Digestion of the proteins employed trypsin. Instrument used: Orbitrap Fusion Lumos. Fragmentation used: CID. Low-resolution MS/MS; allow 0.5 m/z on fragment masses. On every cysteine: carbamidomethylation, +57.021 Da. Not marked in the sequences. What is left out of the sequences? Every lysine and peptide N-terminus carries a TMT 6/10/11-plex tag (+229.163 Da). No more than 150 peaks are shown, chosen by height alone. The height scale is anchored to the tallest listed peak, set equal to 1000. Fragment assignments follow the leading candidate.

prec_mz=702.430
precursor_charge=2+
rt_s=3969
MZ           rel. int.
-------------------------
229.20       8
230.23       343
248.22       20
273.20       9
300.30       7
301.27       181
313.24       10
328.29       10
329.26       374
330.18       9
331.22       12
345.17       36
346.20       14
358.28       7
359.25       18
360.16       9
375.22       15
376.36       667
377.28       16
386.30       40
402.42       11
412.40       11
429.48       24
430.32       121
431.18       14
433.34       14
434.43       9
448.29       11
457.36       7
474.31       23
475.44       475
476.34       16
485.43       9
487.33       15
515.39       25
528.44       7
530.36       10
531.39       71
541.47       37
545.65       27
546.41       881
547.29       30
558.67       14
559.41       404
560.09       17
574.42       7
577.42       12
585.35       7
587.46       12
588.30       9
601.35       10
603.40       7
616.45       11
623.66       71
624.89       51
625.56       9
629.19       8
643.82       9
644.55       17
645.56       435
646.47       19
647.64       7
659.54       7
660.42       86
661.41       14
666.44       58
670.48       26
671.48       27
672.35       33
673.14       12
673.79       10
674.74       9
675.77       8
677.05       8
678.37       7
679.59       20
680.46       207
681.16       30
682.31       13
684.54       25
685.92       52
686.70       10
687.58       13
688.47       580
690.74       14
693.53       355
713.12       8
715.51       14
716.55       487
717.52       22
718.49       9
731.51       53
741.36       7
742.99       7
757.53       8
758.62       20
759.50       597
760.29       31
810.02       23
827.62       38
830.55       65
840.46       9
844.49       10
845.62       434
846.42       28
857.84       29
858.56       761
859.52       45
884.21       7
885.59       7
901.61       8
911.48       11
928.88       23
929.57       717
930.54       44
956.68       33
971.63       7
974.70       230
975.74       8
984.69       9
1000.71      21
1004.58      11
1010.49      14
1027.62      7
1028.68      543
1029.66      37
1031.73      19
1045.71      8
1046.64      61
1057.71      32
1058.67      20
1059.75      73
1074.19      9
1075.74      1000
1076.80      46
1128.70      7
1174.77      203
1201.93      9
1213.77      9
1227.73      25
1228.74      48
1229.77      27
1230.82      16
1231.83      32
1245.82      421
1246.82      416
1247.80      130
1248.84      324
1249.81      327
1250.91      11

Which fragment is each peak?
| m/z | ion |
|---|---|
| 376.36 | y(1) |
| 475.44 | y(2) |
| 546.41 | y(3) |
| 645.56 | y(4) |
| 716.55 | y(5) |
| 845.62 | y(6) |
| 974.70 | y(7) |
| 1075.74 | y(8) |
| 329.26 | b(1) |
| 430.32 | b(2) |
| 559.41 | b(3) |
| 688.47 | b(4) |
| 759.50 | b(5) |
| 858.56 | b(6) |
| 929.57 | b(7) |
| 1028.68 | b(8) |
| 827.62 | y(6)-18 |
| 956.68 | y(7)-18 |
| 1057.71 | y(8)-18 |
| 541.47 | b(3)-18 |
| 670.48 | b(4)-18 |
| 301.27 | a(1) |
| 531.39 | a(3) |
| 660.42 | a(4) |
| 731.51 | a(5) |
| 830.55 | a(6) |
| 1000.71 | a(8) |
| 693.53 | prec-18^2+ |
| 377.28 | y(1) isotope |
| 431.18 | b(2) isotope |
| 476.34 | y(2) isotope |
| 547.29 | y(3) isotope |
| 646.47 | y(4) isotope |
| 717.52 | y(5) isotope |
| 846.42 | y(6) isotope |
| 859.52 | b(6) isotope |
| 930.54 | b(7) isotope |
| 975.74 | y(7) isotope |
| 1029.66 | b(8) isotope |
| 1076.80 | y(8) isotope |

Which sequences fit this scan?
{"VTEEAVAVK": "99%"}